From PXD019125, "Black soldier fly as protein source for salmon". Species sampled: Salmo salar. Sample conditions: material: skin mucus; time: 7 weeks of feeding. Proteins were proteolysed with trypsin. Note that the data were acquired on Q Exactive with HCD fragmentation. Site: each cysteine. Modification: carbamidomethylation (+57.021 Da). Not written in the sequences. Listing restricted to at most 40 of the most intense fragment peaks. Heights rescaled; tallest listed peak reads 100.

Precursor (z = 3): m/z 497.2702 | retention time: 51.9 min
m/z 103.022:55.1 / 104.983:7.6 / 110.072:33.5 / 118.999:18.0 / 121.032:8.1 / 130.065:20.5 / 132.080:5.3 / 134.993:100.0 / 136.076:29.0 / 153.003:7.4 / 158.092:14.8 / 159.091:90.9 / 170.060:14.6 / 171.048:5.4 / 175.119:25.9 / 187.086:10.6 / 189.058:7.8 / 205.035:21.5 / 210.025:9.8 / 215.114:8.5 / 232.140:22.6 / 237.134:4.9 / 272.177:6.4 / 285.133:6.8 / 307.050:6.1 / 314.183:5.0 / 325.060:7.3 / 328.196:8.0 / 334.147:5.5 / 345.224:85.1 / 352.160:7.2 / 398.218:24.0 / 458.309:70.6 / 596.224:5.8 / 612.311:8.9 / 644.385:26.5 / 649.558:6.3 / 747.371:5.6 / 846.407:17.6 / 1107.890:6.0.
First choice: IFHVDYAWILGR
P(correct): 0.99
Modifications: none
Elemental formula: C73H104N18O16
Calculated mass: 1488.7878 Da
Error: +0.7 ppm
Share of listed intensity explained: 59%
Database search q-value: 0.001
Neutral mass: 1488.789 Da
Peak identities: 175.119 is y1; 232.140 is y2; 345.224 is y3; 458.309 is y4; 644.385 is y5; 398.218 is b3; 612.311 is b5; 846.407 is b7; 158.092 is y1-NH3; 215.114 is y2-NH3; 328.196 is y3-NH3; 314.183 is y5-NH3²⁺; 237.134 is internal-HV; 285.133 is internal-FH; 352.160 is internal-HVD; 110.072 is Imm-H; 136.076 is Imm-Y; 159.091 is Imm-W